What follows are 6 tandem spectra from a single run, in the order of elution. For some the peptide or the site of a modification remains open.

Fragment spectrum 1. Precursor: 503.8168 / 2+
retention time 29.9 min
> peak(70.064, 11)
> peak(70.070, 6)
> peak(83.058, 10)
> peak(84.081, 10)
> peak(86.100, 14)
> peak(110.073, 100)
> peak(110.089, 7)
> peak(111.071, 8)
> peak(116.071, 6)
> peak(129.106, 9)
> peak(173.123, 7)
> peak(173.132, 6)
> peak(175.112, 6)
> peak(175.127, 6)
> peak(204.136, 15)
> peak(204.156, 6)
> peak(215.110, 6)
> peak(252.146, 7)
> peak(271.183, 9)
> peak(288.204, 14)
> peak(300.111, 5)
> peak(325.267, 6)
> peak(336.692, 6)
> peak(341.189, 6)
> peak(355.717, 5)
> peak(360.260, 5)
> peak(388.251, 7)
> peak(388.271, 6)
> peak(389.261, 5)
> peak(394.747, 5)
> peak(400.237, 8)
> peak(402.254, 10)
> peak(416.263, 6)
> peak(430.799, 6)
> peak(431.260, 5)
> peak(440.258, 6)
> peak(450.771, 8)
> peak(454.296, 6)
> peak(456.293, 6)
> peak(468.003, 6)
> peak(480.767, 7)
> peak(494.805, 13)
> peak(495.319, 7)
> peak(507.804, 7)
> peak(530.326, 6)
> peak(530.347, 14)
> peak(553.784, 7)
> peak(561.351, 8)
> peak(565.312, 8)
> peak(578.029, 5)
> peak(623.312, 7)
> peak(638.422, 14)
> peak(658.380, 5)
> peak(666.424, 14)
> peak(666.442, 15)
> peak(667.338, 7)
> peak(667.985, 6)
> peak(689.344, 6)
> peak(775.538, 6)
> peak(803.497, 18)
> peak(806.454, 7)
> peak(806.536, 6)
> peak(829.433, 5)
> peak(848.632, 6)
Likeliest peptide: SLVRPLHGK
Confidence: 0.75
Competing matches: another sequence or form 0.25
Measured neutral mass: 1005.619 Da
Identified fragments:
> peak(70.064, 11) (imm(P))
> peak(70.070, 6) (?)
> peak(83.058, 10) (?)
> peak(84.081, 10) (imm(K-NH3))
> peak(86.100, 14) (?)
> peak(110.073, 100) (imm(H))
> peak(110.089, 7) (?)
> peak(111.071, 8) (?)
> peak(116.071, 6) (?)
> peak(129.106, 9) (?)
> peak(173.123, 7) (?)
> peak(173.132, 6) (a2)
> peak(175.112, 6) (?)
> peak(175.127, 6) (?)
> peak(204.136, 15) (y2)
> peak(204.156, 6) (?)
> peak(215.110, 6) (?)
> peak(252.146, 7) (?)
> peak(271.183, 9) (?)
> peak(288.204, 14) (?)
> peak(300.111, 5) (?)
> peak(325.267, 6) (?)
> peak(336.692, 6) (?)
> peak(341.189, 6) (y3)
> peak(355.717, 5) (?)
> peak(360.260, 5) (?)
> peak(388.251, 7) (?)
> peak(388.271, 6) (?)
> peak(389.261, 5) (?)
> peak(394.747, 5) (?)
> peak(400.237, 8) (?)
> peak(402.254, 10) (b7(2+))
> peak(416.263, 6) (?)
> peak(430.799, 6) (?)
> peak(431.260, 5) (?)
> peak(440.258, 6) (?)
> peak(450.771, 8) (?)
> peak(454.296, 6) (?)
> peak(456.293, 6) (b4)
> peak(468.003, 6) (?)
> peak(480.767, 7) (?)
> peak(494.805, 13) (precursor-H2O(2+))
> peak(495.319, 7) (?)
> peak(507.804, 7) (?)
> peak(530.326, 6) (?)
> peak(530.347, 14) (?)
> peak(553.784, 7) (?)
> peak(561.351, 8) (?)
> peak(565.312, 8) (?)
> peak(578.029, 5) (?)
> peak(623.312, 7) (?)
> peak(638.422, 14) (?)
> peak(658.380, 5) (?)
> peak(666.424, 14) (b6)
> peak(666.442, 15) (?)
> peak(667.338, 7) (?)
> peak(667.985, 6) (?)
> peak(689.344, 6) (?)
> peak(775.538, 6) (?)
> peak(803.497, 18) (b7)
> peak(806.454, 7) (?)
> peak(806.536, 6) (?)
> peak(829.433, 5) (?)
> peak(848.632, 6) (?)

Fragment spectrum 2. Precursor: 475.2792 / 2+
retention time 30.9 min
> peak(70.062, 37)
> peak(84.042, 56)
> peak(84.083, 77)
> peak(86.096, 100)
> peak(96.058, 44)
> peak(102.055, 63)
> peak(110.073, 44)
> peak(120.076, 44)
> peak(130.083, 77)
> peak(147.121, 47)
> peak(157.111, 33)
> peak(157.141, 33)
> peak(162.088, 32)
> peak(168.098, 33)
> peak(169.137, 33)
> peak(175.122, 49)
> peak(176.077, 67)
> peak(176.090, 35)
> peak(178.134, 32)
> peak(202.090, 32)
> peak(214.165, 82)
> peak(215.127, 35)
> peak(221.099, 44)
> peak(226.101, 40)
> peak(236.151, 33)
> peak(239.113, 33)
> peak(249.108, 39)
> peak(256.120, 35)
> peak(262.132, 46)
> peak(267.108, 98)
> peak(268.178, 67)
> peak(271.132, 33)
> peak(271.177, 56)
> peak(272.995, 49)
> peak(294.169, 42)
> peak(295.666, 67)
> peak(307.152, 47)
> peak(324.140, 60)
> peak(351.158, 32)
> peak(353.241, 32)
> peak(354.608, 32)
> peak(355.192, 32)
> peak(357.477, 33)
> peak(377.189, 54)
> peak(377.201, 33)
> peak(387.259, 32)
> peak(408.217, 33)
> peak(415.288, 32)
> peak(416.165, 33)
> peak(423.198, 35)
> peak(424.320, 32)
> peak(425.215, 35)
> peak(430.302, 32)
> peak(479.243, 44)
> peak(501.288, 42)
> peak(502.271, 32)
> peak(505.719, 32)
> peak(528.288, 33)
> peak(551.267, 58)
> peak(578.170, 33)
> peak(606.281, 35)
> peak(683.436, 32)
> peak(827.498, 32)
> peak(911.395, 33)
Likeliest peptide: EHGVPVAIK
Confidence: 0.40
Competing matches: another sequence or form 0.60
Measured neutral mass: 948.544 Da
Identified fragments:
> peak(70.062, 37) (?)
> peak(84.042, 56) (?)
> peak(84.083, 77) (?)
> peak(86.096, 100) (imm(L/I))
> peak(96.058, 44) (?)
> peak(102.055, 63) (a1)
> peak(110.073, 44) (imm(H))
> peak(120.076, 44) (?)
> peak(130.083, 77) (?)
> peak(147.121, 47) (?)
> peak(157.111, 33) (?)
> peak(157.141, 33) (?)
> peak(162.088, 32) (?)
> peak(168.098, 33) (?)
> peak(169.137, 33) (?)
> peak(175.122, 49) (?)
> peak(176.077, 67) (?)
> peak(176.090, 35) (?)
> peak(178.134, 32) (?)
> peak(202.090, 32) (?)
> peak(214.165, 82) (?)
> peak(215.127, 35) (?)
> peak(221.099, 44) (?)
> peak(226.101, 40) (?)
> peak(236.151, 33) (?)
> peak(239.113, 33) (a2)
> peak(249.108, 39) (?)
> peak(256.120, 35) (?)
> peak(262.132, 46) (?)
> peak(267.108, 98) (b2)
> peak(268.178, 67) (?)
> peak(271.132, 33) (?)
> peak(271.177, 56) (?)
> peak(272.995, 49) (?)
> peak(294.169, 42) (?)
> peak(295.666, 67) (?)
> peak(307.152, 47) (?)
> peak(324.140, 60) (?)
> peak(351.158, 32) (?)
> peak(353.241, 32) (?)
> peak(354.608, 32) (?)
> peak(355.192, 32) (?)
> peak(357.477, 33) (?)
> peak(377.189, 54) (?)
> peak(377.201, 33) (?)
> peak(387.259, 32) (?)
> peak(408.217, 33) (?)
> peak(415.288, 32) (?)
> peak(416.165, 33) (?)
> peak(423.198, 35) (b4)
> peak(424.320, 32) (?)
> peak(425.215, 35) (?)
> peak(430.302, 32) (y4)
> peak(479.243, 44) (?)
> peak(501.288, 42) (?)
> peak(502.271, 32) (?)
> peak(505.719, 32) (?)
> peak(528.288, 33) (?)
> peak(551.267, 58) (?)
> peak(578.170, 33) (?)
> peak(606.281, 35) (?)
> peak(683.436, 32) (y7)
> peak(827.498, 32) (?)
> peak(911.395, 33) (?)

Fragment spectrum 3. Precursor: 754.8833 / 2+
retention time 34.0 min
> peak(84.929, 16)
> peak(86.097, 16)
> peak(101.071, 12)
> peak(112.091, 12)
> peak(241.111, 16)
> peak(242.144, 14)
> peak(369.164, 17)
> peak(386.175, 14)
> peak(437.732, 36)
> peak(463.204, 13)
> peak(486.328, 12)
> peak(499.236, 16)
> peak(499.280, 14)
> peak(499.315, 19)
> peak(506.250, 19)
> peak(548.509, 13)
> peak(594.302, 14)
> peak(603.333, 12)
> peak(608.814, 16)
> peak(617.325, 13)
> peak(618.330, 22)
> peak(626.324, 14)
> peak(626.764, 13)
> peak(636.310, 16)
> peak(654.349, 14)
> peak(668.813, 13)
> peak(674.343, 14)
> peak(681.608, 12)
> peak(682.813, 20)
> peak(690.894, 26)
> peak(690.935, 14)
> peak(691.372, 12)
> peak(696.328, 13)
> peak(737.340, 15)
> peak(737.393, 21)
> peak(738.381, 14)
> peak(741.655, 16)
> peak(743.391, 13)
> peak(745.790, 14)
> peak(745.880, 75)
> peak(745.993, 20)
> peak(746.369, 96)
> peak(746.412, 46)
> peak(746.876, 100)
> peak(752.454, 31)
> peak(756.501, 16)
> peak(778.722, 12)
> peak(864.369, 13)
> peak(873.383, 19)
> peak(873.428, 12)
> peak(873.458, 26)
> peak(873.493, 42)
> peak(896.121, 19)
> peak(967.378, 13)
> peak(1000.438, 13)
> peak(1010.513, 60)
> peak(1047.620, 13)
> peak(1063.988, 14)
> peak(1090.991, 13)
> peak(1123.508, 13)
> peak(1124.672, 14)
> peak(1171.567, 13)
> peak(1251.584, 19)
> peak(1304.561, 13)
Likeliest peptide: EQQLHSLTYAYR
Confidence: 0.90
Calculated mass: 1507.7419 Da; Intensity explained: 33%; Measured neutral mass: 1507.752 Da; Order taken from the database: E1-Q2, Q3-L4, S6-A10, Y11-R12
Identified fragments:
> peak(84.929, 16) (?)
> peak(86.097, 16) (imm(L/I))
> peak(101.071, 12) (imm(Q))
> peak(112.091, 12) (?)
> peak(241.111, 16) (?)
> peak(242.144, 14) (?)
> peak(369.164, 17) (?)
> peak(386.175, 14) (?)
> peak(437.732, 36) (?)
> peak(463.204, 13) (?)
> peak(486.328, 12) (?)
> peak(499.236, 16) (?)
> peak(499.280, 14) (?)
> peak(499.315, 19) (?)
> peak(506.250, 19) (?)
> peak(548.509, 13) (?)
> peak(594.302, 14) (?)
> peak(603.333, 12) (?)
> peak(608.814, 16) (?)
> peak(617.325, 13) (y10-H2O(2+))
> peak(618.330, 22) (?)
> peak(626.324, 14) (y10(2+))
> peak(626.764, 13) (?)
> peak(636.310, 16) (b5)
> peak(654.349, 14) (?)
> peak(668.813, 13) (?)
> peak(674.343, 14) (?)
> peak(681.608, 12) (?)
> peak(682.813, 20) (?)
> peak(690.894, 26) (?)
> peak(690.935, 14) (?)
> peak(691.372, 12) (?)
> peak(696.328, 13) (?)
> peak(737.340, 15) (?)
> peak(737.393, 21) (?)
> peak(738.381, 14) (?)
> peak(741.655, 16) (?)
> peak(743.391, 13) (?)
> peak(745.790, 14) (?)
> peak(745.880, 75) (precursor-H2O(2+))
> peak(745.993, 20) (?)
> peak(746.369, 96) (precursor-NH3(2+))
> peak(746.412, 46) (?)
> peak(746.876, 100) (precursor-NH3(2+) iso1)
> peak(752.454, 31) (?)
> peak(756.501, 16) (?)
> peak(778.722, 12) (?)
> peak(864.369, 13) (?)
> peak(873.383, 19) (?)
> peak(873.428, 12) (?)
> peak(873.458, 26) (y7)
> peak(873.493, 42) (?)
> peak(896.121, 19) (?)
> peak(967.378, 13) (?)
> peak(1000.438, 13) (?)
> peak(1010.513, 60) (y8)
> peak(1047.620, 13) (?)
> peak(1063.988, 14) (?)
> peak(1090.991, 13) (?)
> peak(1123.508, 13) (?)
> peak(1124.672, 14) (?)
> peak(1171.567, 13) (b10)
> peak(1251.584, 19) (?)
> peak(1304.561, 13) (?)

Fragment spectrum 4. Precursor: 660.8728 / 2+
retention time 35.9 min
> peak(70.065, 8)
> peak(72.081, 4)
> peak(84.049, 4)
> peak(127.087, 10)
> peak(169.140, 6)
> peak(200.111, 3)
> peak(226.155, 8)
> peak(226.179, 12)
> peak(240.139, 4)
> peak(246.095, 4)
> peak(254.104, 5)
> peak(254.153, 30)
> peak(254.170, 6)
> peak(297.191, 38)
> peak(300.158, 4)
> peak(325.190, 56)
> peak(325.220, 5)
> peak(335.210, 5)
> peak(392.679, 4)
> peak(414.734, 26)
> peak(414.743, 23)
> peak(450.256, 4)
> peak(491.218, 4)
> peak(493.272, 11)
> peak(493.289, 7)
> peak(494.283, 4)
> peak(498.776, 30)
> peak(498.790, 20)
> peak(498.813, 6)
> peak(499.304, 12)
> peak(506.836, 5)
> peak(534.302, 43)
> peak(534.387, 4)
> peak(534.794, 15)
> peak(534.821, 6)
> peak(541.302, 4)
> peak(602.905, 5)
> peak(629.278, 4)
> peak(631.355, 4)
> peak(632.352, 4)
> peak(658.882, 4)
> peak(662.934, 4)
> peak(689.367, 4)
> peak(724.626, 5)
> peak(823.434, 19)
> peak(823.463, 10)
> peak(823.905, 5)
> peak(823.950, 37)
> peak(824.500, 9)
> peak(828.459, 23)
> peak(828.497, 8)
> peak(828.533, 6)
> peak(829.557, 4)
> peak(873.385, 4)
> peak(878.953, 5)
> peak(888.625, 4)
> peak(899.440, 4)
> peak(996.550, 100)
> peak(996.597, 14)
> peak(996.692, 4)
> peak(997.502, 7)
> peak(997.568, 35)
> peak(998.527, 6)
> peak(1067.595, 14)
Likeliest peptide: GPVAPAPLTAAEAR
Confidence: 0.90
Calculated mass: 1319.7197 Da; Intensity explained: 52%; Measured neutral mass: 1319.731 Da; Order taken from the database: P2-V3, P7-R14
Identified fragments:
> peak(70.065, 8) (imm(P))
> peak(72.081, 4) (imm(V))
> peak(84.049, 4) (?)
> peak(127.087, 10) (a2)
> peak(169.140, 6) (?)
> peak(200.111, 3) (?)
> peak(226.155, 8) (a3)
> peak(226.179, 12) (?)
> peak(240.139, 4) (?)
> peak(246.095, 4) (?)
> peak(254.104, 5) (?)
> peak(254.153, 30) (b3)
> peak(254.170, 6) (?)
> peak(297.191, 38) (a4)
> peak(300.158, 4) (?)
> peak(325.190, 56) (b4)
> peak(325.220, 5) (?)
> peak(335.210, 5) (?)
> peak(392.679, 4) (?)
> peak(414.734, 26) (y8(2+))
> peak(414.743, 23) (?)
> peak(450.256, 4) (y9(2+))
> peak(491.218, 4) (?)
> peak(493.272, 11) (b6)
> peak(493.289, 7) (?)
> peak(494.283, 4) (?)
> peak(498.776, 30) (y10(2+))
> peak(498.790, 20) (?)
> peak(498.813, 6) (?)
> peak(499.304, 12) (?)
> peak(506.836, 5) (?)
> peak(534.302, 43) (y11(2+))
> peak(534.387, 4) (?)
> peak(534.794, 15) (?)
> peak(534.821, 6) (?)
> peak(541.302, 4) (?)
> peak(602.905, 5) (?)
> peak(629.278, 4) (?)
> peak(631.355, 4) (?)
> peak(632.352, 4) (y13(2+))
> peak(658.882, 4) (?)
> peak(662.934, 4) (?)
> peak(689.367, 4) (?)
> peak(724.626, 5) (?)
> peak(823.434, 19) (?)
> peak(823.463, 10) (?)
> peak(823.905, 5) (?)
> peak(823.950, 37) (?)
> peak(824.500, 9) (?)
> peak(828.459, 23) (y8)
> peak(828.497, 8) (?)
> peak(828.533, 6) (?)
> peak(829.557, 4) (?)
> peak(873.385, 4) (?)
> peak(878.953, 5) (?)
> peak(888.625, 4) (?)
> peak(899.440, 4) (?)
> peak(996.550, 100) (y10)
> peak(996.597, 14) (?)
> peak(996.692, 4) (?)
> peak(997.502, 7) (?)
> peak(997.568, 35) (?)
> peak(998.527, 6) (?)
> peak(1067.595, 14) (y11)

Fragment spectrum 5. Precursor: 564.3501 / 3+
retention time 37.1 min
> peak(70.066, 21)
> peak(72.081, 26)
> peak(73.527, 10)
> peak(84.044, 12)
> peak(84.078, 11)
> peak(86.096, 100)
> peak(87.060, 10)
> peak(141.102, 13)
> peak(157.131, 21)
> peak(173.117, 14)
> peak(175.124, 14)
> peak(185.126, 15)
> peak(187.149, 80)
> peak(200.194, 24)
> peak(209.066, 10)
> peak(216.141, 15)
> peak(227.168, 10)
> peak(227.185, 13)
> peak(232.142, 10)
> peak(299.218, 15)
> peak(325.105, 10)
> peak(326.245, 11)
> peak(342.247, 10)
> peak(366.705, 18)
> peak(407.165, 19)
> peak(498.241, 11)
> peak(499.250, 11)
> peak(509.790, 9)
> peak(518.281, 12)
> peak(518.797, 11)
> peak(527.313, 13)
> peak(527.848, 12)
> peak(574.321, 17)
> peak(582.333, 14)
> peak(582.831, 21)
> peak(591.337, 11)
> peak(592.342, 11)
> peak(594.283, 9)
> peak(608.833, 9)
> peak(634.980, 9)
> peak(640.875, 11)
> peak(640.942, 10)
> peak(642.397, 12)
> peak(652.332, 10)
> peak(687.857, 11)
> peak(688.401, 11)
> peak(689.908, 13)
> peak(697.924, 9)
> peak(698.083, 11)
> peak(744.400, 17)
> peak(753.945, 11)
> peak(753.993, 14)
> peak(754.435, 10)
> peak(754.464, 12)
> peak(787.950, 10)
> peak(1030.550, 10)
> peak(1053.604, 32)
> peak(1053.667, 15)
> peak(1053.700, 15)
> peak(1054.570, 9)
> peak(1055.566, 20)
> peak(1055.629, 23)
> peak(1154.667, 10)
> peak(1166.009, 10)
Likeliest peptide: ALILVQPEDRPALKK
Confidence: 0.90
Calculated mass: 1690.0141 Da; Intensity explained: 34%; Measured neutral mass: 1690.028 Da; Order taken from the database: A1-L2, P7-K15
Identified fragments:
> peak(70.066, 21) (imm(P))
> peak(72.081, 26) (imm(V))
> peak(73.527, 10) (?)
> peak(84.044, 12) (imm(E-H2O))
> peak(84.078, 11) (?)
> peak(86.096, 100) (imm(L/I))
> peak(87.060, 10) (?)
> peak(141.102, 13) (?)
> peak(157.131, 21) (a2)
> peak(173.117, 14) (?)
> peak(175.124, 14) (?)
> peak(185.126, 15) (b2)
> peak(187.149, 80) (?)
> peak(200.194, 24) (?)
> peak(209.066, 10) (?)
> peak(216.141, 15) (?)
> peak(227.168, 10) (?)
> peak(227.185, 13) (?)
> peak(232.142, 10) (?)
> peak(299.218, 15) (?)
> peak(325.105, 10) (?)
> peak(326.245, 11) (int(ILV))
> peak(342.247, 10) (?)
> peak(366.705, 18) (?)
> peak(407.165, 19) (?)
> peak(498.241, 11) (?)
> peak(499.250, 11) (?)
> peak(509.790, 9) (?)
> peak(518.281, 12) (?)
> peak(518.797, 11) (y9-NH3(2+))
> peak(527.313, 13) (y9(2+))
> peak(527.848, 12) (?)
> peak(574.321, 17) (?)
> peak(582.333, 14) (y10-H2O(2+))
> peak(582.831, 21) (y10-NH3(2+))
> peak(591.337, 11) (y10(2+))
> peak(592.342, 11) (?)
> peak(594.283, 9) (?)
> peak(608.833, 9) (?)
> peak(634.980, 9) (?)
> peak(640.875, 11) (y11(2+))
> peak(640.942, 10) (?)
> peak(642.397, 12) (?)
> peak(652.332, 10) (?)
> peak(687.857, 11) (?)
> peak(688.401, 11) (y12-H2O(2+))
> peak(689.908, 13) (?)
> peak(697.924, 9) (?)
> peak(698.083, 11) (?)
> peak(744.400, 17) (?)
> peak(753.945, 11) (y13(2+))
> peak(753.993, 14) (?)
> peak(754.435, 10) (?)
> peak(754.464, 12) (?)
> peak(787.950, 10) (?)
> peak(1030.550, 10) (?)
> peak(1053.604, 32) (y9)
> peak(1053.667, 15) (?)
> peak(1053.700, 15) (?)
> peak(1054.570, 9) (?)
> peak(1055.566, 20) (?)
> peak(1055.629, 23) (?)
> peak(1154.667, 10) (?)
> peak(1166.009, 10) (?)

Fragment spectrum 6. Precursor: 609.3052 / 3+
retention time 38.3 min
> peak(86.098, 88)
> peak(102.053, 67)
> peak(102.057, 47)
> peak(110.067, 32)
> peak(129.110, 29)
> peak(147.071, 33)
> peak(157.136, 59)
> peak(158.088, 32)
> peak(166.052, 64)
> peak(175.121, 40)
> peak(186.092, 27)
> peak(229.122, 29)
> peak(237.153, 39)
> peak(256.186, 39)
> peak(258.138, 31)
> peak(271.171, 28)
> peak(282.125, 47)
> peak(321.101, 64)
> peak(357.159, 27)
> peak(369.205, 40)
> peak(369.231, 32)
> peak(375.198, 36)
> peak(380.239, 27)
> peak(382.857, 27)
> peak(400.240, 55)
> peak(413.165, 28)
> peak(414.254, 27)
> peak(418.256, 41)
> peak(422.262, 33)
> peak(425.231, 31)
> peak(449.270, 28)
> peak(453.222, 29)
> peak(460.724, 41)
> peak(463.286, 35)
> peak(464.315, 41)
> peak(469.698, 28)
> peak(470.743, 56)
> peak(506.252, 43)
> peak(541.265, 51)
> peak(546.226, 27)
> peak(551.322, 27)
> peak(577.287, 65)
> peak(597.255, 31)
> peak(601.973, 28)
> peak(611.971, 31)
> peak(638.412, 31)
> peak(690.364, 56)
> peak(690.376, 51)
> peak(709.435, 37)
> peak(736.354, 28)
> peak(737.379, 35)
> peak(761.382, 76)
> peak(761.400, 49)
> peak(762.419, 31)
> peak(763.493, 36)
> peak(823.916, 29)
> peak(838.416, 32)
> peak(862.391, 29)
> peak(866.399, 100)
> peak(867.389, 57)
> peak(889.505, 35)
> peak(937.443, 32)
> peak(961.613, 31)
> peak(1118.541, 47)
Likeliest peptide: GLVHSGDAEAQAIAMAER
Confidence: 0.90
Calculated mass: 1824.8788 Da; Intensity explained: 20%; Measured neutral mass: 1824.894 Da; Order taken from the database: G1-E9, A14-M15, A16-E17
Identified fragments:
> peak(86.098, 88) (imm(L/I))
> peak(102.053, 67) (?)
> peak(102.057, 47) (?)
> peak(110.067, 32) (?)
> peak(129.110, 29) (?)
> peak(147.071, 33) (?)
> peak(157.136, 59) (?)
> peak(158.088, 32) (?)
> peak(166.052, 64) (?)
> peak(175.121, 40) (y1)
> peak(186.092, 27) (?)
> peak(229.122, 29) (?)
> peak(237.153, 39) (?)
> peak(256.186, 39) (?)
> peak(258.138, 31) (?)
> peak(271.171, 28) (?)
> peak(282.125, 47) (?)
> peak(321.101, 64) (?)
> peak(357.159, 27) (?)
> peak(369.205, 40) (?)
> peak(369.231, 32) (?)
> peak(375.198, 36) (y3)
> peak(380.239, 27) (?)
> peak(382.857, 27) (?)
> peak(400.240, 55) (?)
> peak(413.165, 28) (?)
> peak(414.254, 27) (?)
> peak(418.256, 41) (?)
> peak(422.262, 33) (?)
> peak(425.231, 31) (?)
> peak(449.270, 28) (?)
> peak(453.222, 29) (?)
> peak(460.724, 41) (?)
> peak(463.286, 35) (?)
> peak(464.315, 41) (?)
> peak(469.698, 28) (?)
> peak(470.743, 56) (?)
> peak(506.252, 43) (?)
> peak(541.265, 51) (?)
> peak(546.226, 27) (?)
> peak(551.322, 27) (?)
> peak(577.287, 65) (y5)
> peak(597.255, 31) (?)
> peak(601.973, 28) (?)
> peak(611.971, 31) (?)
> peak(638.412, 31) (?)
> peak(690.364, 56) (y6)
> peak(690.376, 51) (?)
> peak(709.435, 37) (?)
> peak(736.354, 28) (?)
> peak(737.379, 35) (?)
> peak(761.382, 76) (?)
> peak(761.400, 49) (y7)
> peak(762.419, 31) (?)
> peak(763.493, 36) (?)
> peak(823.916, 29) (?)
> peak(838.416, 32) (?)
> peak(862.391, 29) (?)
> peak(866.399, 100) (b9)
> peak(867.389, 57) (?)
> peak(889.505, 35) (?)
> peak(937.443, 32) (b10)
> peak(961.613, 31) (?)
> peak(1118.541, 47) (b12-H2O)

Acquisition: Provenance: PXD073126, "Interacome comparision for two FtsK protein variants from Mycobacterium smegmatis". Taxon: Mycolicibacterium smegmatis MKD8. The study asks which proteins interact with mycobacterial FtsK through its unusual N-terminal extension. Full-length FtsK and an N-terminally truncated FtsK (sFtsK), each C-terminally fused to HaloTag and expressed in Mycobacterium smegmatis, were pulled down with HaloTag beads. Their interactomes were compared by LC-MS/MS in four biological replicates each. Conditions of this sample: material: cell lysate; genotype: N-terminally truncated FtsK-HaloTag (sFtsK-HT); time: exponential phase (OD600 about 0.8); extract: HaloTag affinity pull-down, on-bead tryptic digest. Digestion enzyme: trypsin. Note that the instrument was Synapt XS.